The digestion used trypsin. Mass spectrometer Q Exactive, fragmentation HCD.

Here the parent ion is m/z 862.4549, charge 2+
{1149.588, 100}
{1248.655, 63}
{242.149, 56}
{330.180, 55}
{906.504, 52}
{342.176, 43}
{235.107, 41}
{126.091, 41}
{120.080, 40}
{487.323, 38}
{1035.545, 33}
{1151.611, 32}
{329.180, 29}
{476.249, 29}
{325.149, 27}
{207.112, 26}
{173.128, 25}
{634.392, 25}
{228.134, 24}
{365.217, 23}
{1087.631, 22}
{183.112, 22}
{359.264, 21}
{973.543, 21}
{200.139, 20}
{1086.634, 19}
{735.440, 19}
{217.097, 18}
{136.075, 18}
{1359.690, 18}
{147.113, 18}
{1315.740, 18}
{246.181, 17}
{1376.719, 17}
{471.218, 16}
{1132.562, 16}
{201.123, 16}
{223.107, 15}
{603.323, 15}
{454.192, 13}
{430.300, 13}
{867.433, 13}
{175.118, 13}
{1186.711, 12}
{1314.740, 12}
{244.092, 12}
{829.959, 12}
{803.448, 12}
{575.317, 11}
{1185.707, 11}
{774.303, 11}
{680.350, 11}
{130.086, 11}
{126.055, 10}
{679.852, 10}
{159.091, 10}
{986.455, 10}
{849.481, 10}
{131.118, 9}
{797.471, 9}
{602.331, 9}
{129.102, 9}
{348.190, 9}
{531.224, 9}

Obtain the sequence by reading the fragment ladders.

Taking the precursor at m/z 862.4549 with its charge of 2+, we get a neutral mass of 1722.895 Da.

y ions read from the C-terminal end; the starting point is water plus a proton (19.018):
y1 147.113: +128.095 = K
y2 246.181: +99.068 = V
y3 359.264: +113.083 = L/I
y4 430.300: +71.036 = A
y5 487.323: +57.023 = G
y6 634.392: +147.069 = F
y7 735.440: +101.048 = T
y8 849.481: +114.041 = N
y9 906.504: +57.023 = G
y10 1035.545: +129.041 = E
y11 1149.588: +114.043 = N
y12 1248.655: +99.067 = V
y13 1376.719: +128.064 = Q
Delta (MH+ - last y): 347.18 = a gap, not read here

b series (read from the N-terminus; start 1.007, a proton):
b2 235.107: +234.100 = a gap that could be A + Y, or F + S, or H + P
b3 348.190: +113.083 = L/I
b4 476.249: +128.059 = Q
b5 575.317: +99.068 = V

Sequence with mass gaps: [gap 234.100]LQVNEGNTFGALVK. L is written for L/I.

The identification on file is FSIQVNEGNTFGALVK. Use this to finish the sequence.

234.100 Da is FS, whose residues add up to 234.100.
Whole peptide: calculated 1722.894 Da, measured 1722.895.

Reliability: confident, 99%
Assignments: y11 (1149.588); y12 (1248.655); int. IQ (242.149); b3-18 (330.180); y9 (906.504); int. QVN (342.176); b2 (235.107); F immonium (120.080); y5 (487.323); y10 (1035.545); int. SIQ (329.180); b4 (476.249); a2 (207.112); int. SI-28 (173.128); y6 (634.392); int. QV (228.134); int. SI-18 (183.112); y3 (359.264); int. QV-28 (200.139); y7 (735.440); b2-18 (217.097); y13-17 (1359.690); y1 (147.113); y2 (246.181); y13 (1376.719); int. QVNE (471.218); y11-17 (1132.562); int. SI (201.123); y4 (430.300); int. NE (244.092); b5 (575.317); y13-17(2+) (680.350); y1-17 (130.086); y13-18(2+) (679.852); y8 (849.481); y1-18 (129.102); b3 (348.190)